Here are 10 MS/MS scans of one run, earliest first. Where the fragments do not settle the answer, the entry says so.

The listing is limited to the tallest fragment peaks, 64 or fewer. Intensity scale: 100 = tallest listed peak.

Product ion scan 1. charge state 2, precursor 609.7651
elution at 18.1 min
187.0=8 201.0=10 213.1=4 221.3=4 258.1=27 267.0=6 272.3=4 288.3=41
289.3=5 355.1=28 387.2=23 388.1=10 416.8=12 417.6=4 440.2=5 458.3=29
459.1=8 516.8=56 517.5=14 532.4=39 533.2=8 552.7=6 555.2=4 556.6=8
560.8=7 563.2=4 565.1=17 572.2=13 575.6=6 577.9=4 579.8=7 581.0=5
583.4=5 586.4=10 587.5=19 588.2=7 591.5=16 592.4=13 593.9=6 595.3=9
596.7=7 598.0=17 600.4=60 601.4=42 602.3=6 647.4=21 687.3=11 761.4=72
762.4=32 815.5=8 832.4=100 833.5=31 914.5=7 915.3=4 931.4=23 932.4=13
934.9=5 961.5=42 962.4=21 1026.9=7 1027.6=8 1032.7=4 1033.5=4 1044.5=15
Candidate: DAAEANDN(deam)ELR
Chance of being right: 0.95
What each peak is:
| m/z | ion |
|---|---|
| 258.1 | b3 |
| 288.3 | y2 |
| 387.2 | b4 |
| 416.8 | y7 2+ |
| 440.2 | b5-H2O |
| 458.3 | b5 |
| 459.1 | b5 M+1 |
| 516.8 | y9 2+ |
| 532.4 | y4 |
| 533.2 | y4 M+1 |
| 555.2 | b6-NH3 |
| 572.2 | b6 |
| 600.4 | precursor-H2O 2+ |
| 647.4 | y5 |
| 687.3 | b7 |
| 761.4 | y6 |
| 762.4 | y6 M+1 |
| 832.4 | y7 |
| 833.5 | y7 M+1 |
| 914.5 | b9-NH3 |
| 915.3 | b9-NH3 M+1 |
| 931.4 | b9 |
| 932.4 | b9 M+1 |
| 961.5 | y8 |
| 962.4 | y8 M+1 |
| 1032.7 | y9 |
| 1044.5 | b10 |

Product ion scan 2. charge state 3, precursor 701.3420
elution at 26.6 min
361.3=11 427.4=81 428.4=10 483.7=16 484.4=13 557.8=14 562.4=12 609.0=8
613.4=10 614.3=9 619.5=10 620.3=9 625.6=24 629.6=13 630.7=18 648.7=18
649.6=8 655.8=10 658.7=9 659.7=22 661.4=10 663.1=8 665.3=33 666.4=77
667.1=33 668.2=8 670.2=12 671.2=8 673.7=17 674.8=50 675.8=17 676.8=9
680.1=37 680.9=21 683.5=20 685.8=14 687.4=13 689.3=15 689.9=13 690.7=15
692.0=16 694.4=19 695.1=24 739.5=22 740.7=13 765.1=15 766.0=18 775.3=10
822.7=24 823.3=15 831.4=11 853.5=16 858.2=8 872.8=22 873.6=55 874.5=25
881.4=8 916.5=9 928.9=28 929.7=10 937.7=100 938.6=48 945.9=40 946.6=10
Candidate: LLETNC(cam)QQFLPGHGMAAGR with an M+2 precursor
Chance of being right: 0.85
Runners-up: something else (0.15)
What each peak is:
| m/z | ion |
|---|---|
| 427.4 | y9 2+ |
| 483.7 | y10 2+ |
| 562.4 | y6 |
| 822.7 | y15 2+ |
| 853.5 | y9 |
| 872.8 | y16 2+ |
| 937.7 | y17 2+ |

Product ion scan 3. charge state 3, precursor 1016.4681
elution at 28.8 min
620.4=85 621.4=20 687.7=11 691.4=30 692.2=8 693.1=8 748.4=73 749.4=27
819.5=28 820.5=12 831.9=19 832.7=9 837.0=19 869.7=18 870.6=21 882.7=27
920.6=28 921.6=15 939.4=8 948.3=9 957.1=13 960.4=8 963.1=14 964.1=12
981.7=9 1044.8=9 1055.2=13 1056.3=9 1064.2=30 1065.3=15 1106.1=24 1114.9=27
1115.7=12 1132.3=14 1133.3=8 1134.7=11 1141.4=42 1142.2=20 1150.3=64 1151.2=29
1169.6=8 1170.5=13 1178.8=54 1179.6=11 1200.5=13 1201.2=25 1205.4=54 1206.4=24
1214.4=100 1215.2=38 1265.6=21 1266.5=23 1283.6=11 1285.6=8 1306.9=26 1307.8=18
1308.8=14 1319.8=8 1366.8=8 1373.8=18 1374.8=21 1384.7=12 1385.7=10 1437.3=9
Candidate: EM(ox)AHDDNMPILTPTSTAADVTAGAPNSFR with an M+1 precursor
Chance of being right: 0.50
Runners-up: EMAHDDNM(ox)PILTPTSTAADVTAGAPNSFR with an M+1 precursor (0.35)
Too few site-determining ions to place the modification firmly.
What each peak is, assuming the first:
| m/z | ion |
|---|---|
| 620.4 | y5 |
| 621.4 | y5 M+1 |
| 691.4 | y6 |
| 692.2 | y6 M+1 |
| 748.4 | y7 |
| 749.4 | y7 M+1 |
| 819.5 | y8 |
| 820.5 | y8 M+1 |
| 831.9 | y17 2+ |
| 882.7 | y18 2+ |
| 920.6 | y9 |
| 957.1 | b18 2+ |
| 960.4 | b8 |
| 1055.2 | b20-H2O 2+ |
| 1064.2 | b20 2+ |
| 1114.9 | b21 2+ |
| 1134.7 | y11 |
| 1150.3 | b22 2+ |
| 1170.5 | b10 |
| 1178.8 | b23 2+ |
| 1214.4 | b24 2+ |
| 1265.6 | b11-H2O |
| 1266.5 | b11-NH3 |
| 1283.6 | b11 |
| 1319.8 | b26 2+ |
| 1366.8 | b12-H2O |
| 1384.7 | b12 |

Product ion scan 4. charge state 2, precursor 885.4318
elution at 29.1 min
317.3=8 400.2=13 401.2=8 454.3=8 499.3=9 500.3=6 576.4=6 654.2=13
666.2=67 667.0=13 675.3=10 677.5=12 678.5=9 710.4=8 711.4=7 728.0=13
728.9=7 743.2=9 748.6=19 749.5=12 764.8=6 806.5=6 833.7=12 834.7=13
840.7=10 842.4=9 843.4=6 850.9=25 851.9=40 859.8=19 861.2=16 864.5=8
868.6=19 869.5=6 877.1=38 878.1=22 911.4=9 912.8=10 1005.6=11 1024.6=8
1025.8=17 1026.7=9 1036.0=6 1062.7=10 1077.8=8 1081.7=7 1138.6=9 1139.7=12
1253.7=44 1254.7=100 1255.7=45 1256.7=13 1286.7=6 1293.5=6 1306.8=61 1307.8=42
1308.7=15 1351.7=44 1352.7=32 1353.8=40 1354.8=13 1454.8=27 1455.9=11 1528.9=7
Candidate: C(cam)GVTVNN(deam)LYATGGIAMK
Chance of being right: 0.65
Runners-up: C(cam)GVTVN(deam)NLYATGGIAMK (0.35)
Too few site-determining ions to place the modification firmly.
What each peak is, assuming the first:
| m/z | ion |
|---|---|
| 317.3 | b3 |
| 400.2 | b4-H2O |
| 499.3 | b5-H2O |
| 576.4 | y6 |
| 677.5 | y7 |
| 748.6 | y8 |
| 842.4 | b8-NH3 |
| 843.4 | b8-NH3 M+1 |
| 911.4 | y9 |
| 1005.6 | b9-NH3 |
| 1024.6 | y10 |
| 1139.7 | y11 |
| 1253.7 | y12 |

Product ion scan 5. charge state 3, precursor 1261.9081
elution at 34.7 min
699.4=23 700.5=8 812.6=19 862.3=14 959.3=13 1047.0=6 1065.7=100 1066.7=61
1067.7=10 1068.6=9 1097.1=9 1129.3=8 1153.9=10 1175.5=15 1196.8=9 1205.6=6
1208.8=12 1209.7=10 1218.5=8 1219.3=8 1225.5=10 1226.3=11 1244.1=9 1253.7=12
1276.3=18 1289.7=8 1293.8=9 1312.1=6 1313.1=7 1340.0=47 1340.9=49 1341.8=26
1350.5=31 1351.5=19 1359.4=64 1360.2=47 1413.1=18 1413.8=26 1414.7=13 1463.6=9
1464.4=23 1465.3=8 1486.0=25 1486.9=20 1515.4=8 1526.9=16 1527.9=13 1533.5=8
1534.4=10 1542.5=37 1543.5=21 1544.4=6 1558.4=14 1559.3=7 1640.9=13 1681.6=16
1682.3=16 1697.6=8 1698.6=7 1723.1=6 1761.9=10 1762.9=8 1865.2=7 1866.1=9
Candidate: IFC(cam)SC(cam)STTFGADEN(deam)THAC(cam)PVC(cam)LGMPGVLPVLNEK with an M+1 precursor
Chance of being right: 0.90
What each peak is:
| m/z | ion |
|---|---|
| 699.4 | y6 |
| 700.5 | y6 M+1 |
| 812.6 | y7 |
| 862.3 | y16 2+ |
| 1065.7 | y10 |
| 1066.7 | y10 M+1 |
| 1129.3 | b20 2+ |
| 1153.9 | y21 2+ |
| 1196.8 | y11 |
| 1253.7 | y12 |
| 1276.3 | y23 2+ |
| 1312.1 | y24 2+ |
| 1340.0 | y25 2+ |
| 1350.5 | b24-H2O 2+ |
| 1359.4 | b24 2+ |
| 1413.8 | y26 2+ |
| 1464.4 | y27 2+ |
| 1486.0 | b27 2+ |
| 1526.9 | y14 |
| 1527.9 | y14 M+1 |
| 1542.5 | b28 2+ |
| 1558.4 | y29 2+ |
| 1640.9 | b30 2+ |
| 1697.6 | b31 2+ |
| 1723.1 | y16 |
| 1761.9 | y32 2+ |

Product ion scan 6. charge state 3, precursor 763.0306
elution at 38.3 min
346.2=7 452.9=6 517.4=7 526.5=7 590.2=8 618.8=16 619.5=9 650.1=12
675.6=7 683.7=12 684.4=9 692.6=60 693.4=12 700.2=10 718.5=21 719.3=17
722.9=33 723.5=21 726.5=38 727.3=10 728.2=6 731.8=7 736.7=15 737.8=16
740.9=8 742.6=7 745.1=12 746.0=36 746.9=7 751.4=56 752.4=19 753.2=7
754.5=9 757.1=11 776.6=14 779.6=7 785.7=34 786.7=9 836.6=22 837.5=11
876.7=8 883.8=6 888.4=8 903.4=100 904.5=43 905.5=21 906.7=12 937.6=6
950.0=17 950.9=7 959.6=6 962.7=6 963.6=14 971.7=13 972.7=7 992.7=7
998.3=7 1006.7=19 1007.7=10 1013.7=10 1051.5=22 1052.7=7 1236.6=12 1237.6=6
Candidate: PFTPFQWFGQNTGDQFIEK
Chance of being right: 0.99
What each peak is:
| m/z | ion |
|---|---|
| 346.2 | b3 |
| 590.2 | y10 2+ or b5 |
| 618.8 | y11 2+ or b10 2+ |
| 692.6 | y12 2+ |
| 718.5 | b6 |
| 726.5 | b12 2+ |
| 746.0 | b13-H2O 2+ |
| 757.1 | precursor-H2O 3+ |
| 776.6 | y13-H2O 2+ |
| 785.7 | y13 2+ |
| 836.6 | y7 |
| 837.5 | y7 M+1 |
| 937.6 | y8 |
| 950.0 | b16 2+ |
| 962.7 | y16-H2O 2+ |
| 971.7 | y16 2+ |
| 1006.7 | b17 2+ |
| 1051.5 | y9 or b8 |
| 1236.6 | y11 or b10 |

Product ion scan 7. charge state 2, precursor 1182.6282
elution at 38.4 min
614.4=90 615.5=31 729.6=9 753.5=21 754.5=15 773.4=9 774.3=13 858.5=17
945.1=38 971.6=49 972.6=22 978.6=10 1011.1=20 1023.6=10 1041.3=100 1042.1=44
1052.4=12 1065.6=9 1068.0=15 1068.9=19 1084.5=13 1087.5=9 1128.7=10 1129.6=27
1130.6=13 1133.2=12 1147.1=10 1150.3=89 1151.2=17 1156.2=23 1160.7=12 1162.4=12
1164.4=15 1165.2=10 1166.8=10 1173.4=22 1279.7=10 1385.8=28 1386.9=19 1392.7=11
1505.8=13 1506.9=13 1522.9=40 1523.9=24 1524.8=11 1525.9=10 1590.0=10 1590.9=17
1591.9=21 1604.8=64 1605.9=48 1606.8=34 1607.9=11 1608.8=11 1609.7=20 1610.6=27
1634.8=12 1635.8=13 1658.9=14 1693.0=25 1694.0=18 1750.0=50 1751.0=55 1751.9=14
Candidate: IDDVIDGIHSLTLLEDPLGATR with an M+1 precursor
Chance of being right: 0.99
What each peak is:
| m/z | ion |
|---|---|
| 614.4 | y6 |
| 615.5 | y6 M+1 |
| 858.5 | y8 |
| 971.6 | y9 |
| 972.6 | y9 M+1 |
| 978.6 | b9 |
| 1065.6 | b10 |
| 1068.0 | y20 2+ |
| 1084.5 | y10 |
| 1160.7 | b11-H2O |
| 1173.4 | precursor-H2O 2+ |
| 1279.7 | b12 |
| 1385.8 | y13 |
| 1386.9 | y13 M+1 |
| 1392.7 | b13 |
| 1505.8 | b14 |
| 1506.9 | b14 M+1 |
| 1522.9 | y14 |
| 1523.9 | y14 M+1 |
| 1634.8 | b15 |
| 1635.8 | b15 M+1 |
| 1693.0 | y16 |
| 1694.0 | y16 M+1 |
| 1750.0 | b16 |
| 1751.0 | b16 M+1 |

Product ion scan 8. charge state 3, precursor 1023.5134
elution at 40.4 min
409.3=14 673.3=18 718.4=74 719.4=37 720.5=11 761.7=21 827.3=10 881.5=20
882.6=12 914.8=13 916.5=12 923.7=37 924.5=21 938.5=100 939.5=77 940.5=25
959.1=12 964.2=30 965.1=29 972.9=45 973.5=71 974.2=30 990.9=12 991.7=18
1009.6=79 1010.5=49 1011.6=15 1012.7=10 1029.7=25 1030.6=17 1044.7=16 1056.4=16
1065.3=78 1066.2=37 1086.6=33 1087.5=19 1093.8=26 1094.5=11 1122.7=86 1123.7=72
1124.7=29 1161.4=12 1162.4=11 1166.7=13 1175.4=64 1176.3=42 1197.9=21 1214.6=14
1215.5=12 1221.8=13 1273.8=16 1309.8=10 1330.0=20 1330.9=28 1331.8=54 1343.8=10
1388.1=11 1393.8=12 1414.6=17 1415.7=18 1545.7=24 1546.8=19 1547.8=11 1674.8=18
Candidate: EYIGPIDQGIQEAMQN(deam)GVLAGYPVIDFK with an M+2 precursor
Chance of being right: 0.80
Runners-up: EYIGPIDQGIQEAMQ(deam)NGVLAGYPVIDFK with an M+2 precursor (0.10)
What each peak is, assuming the first:
| m/z | ion |
|---|---|
| 409.3 | y3 |
| 673.3 | b6 |
| 718.4 | y6 |
| 719.4 | y6 M+1 |
| 761.7 | y14 2+ |
| 827.3 | y15 2+ |
| 881.5 | y7 |
| 882.6 | y7 M+1 |
| 916.5 | b8 |
| 923.7 | b17 2+ |
| 938.5 | y8 |
| 939.5 | y8 M+1 |
| 964.2 | b18-H2O 2+ |
| 972.9 | b18 2+ |
| 973.5 | b9 |
| 990.9 | y18 2+ |
| 1009.6 | y9 |
| 1010.5 | y9 M+1 |
| 1029.7 | b19 2+ |
| 1065.3 | b20 2+ |
| 1086.6 | b10 |
| 1087.5 | b10 M+1 |
| 1093.8 | b21 2+ |
| 1122.7 | y10 |
| 1123.7 | y10 M+1 |
| 1175.4 | b22 2+ |
| 1197.9 | y22 2+ |
| 1214.6 | b11 |
| 1215.5 | b11 M+1 |
| 1221.8 | y11 |
| 1330.0 | b25 2+ |
| 1343.8 | b12 |
| 1388.1 | y26 2+ |
| 1393.8 | y13 |
| 1414.6 | b13 |
| 1415.7 | b13 M+1 |
| 1545.7 | b14 |
| 1546.8 | b14 M+1 |

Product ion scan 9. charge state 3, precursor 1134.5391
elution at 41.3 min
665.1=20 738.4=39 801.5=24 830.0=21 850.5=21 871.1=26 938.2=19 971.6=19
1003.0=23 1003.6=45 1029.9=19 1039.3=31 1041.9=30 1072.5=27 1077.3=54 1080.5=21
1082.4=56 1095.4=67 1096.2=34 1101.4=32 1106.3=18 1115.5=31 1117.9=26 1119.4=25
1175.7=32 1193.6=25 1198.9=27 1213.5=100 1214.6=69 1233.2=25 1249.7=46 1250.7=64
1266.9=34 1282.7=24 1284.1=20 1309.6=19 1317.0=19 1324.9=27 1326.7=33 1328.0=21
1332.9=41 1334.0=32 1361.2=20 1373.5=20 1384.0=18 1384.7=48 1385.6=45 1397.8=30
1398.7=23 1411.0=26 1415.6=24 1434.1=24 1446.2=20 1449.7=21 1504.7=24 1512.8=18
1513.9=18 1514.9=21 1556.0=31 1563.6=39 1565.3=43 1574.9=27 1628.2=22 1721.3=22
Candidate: DYVASVEN(deam)ELKPMLEDGIAIC(cam)DTVYAEVEK
Chance of being right: 0.75
Runners-up: something else (0.25)
What each peak is:
| m/z | ion |
|---|---|
| 738.4 | y6 |
| 1041.9 | y28 3+ |
| 1077.3 | y19 2+ |
| 1095.4 | b20 2+ |
| 1213.5 | y10 |
| 1214.6 | y10 M+1 |
| 1249.7 | b11 |
| 1309.6 | y11-NH3 |
| 1326.7 | y11 |
| 1332.9 | b24 2+ |
| 1397.8 | y12 |
| 1398.7 | y12 M+1 |
| 1434.1 | y25 2+ |
| 1449.7 | b26 2+ or a13 |
| 1512.8 | y27 2+ |
| 1563.6 | b28 2+ |
| 1628.2 | b29 2+ |

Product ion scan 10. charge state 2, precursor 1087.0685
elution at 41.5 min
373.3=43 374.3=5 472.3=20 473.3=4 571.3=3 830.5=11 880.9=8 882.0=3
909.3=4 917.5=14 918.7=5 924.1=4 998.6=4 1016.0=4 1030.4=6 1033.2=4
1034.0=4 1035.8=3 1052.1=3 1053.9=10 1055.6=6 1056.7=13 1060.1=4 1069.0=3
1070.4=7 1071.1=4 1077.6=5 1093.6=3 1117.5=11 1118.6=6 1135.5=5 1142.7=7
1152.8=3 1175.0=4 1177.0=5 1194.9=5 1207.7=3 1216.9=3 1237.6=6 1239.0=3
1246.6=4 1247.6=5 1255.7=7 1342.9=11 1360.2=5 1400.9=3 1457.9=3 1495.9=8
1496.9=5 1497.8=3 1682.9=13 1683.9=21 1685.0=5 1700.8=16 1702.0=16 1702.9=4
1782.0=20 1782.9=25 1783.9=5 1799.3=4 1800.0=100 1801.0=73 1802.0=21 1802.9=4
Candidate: GAELLIDTLESLSDGSVVPEK with an M+1 precursor
Chance of being right: 0.99
What each peak is:
| m/z | ion |
|---|---|
| 373.3 | y3 |
| 374.3 | y3 M+1 |
| 472.3 | y4 |
| 473.3 | y4 M+1 |
| 571.3 | y5 |
| 830.5 | y8 |
| 917.5 | y9 |
| 918.7 | y9 M+1 |
| 1055.6 | b10 |
| 1077.6 | precursor-H2O 2+ |
| 1117.5 | y11 |
| 1118.6 | y11 M+1 |
| 1142.7 | b11 |
| 1246.6 | y12 |
| 1255.7 | b12 |
| 1342.9 | b13 |
| 1457.9 | b14 |
| 1682.9 | b17-H2O |
| 1683.9 | b17-NH3 |
| 1685.0 | b17-NH3 M+1 |
| 1700.8 | b17 |
| 1782.0 | b18-H2O |
| 1800.0 | b18 |
| 1801.0 | b18 M+1 |

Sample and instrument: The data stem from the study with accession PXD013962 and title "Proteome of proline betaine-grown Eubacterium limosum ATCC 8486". Sample: Eubacterium limosum. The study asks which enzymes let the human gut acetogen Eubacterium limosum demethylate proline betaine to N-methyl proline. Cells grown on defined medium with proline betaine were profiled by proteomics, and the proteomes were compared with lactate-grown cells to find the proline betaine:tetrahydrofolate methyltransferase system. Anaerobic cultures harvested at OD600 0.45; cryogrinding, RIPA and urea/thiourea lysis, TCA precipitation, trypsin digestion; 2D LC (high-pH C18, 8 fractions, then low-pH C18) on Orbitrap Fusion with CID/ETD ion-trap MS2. Sample details: strain: ATCC 8486; material: cells; medium: defined medium with 50 mM proline betaine; treatment: growth substrate proline betaine. Proteins were cut into peptides with trypsin. Source instrument: Orbitrap Fusion. Fragments were measured at unit resolution, so match them within 0.5 m/z.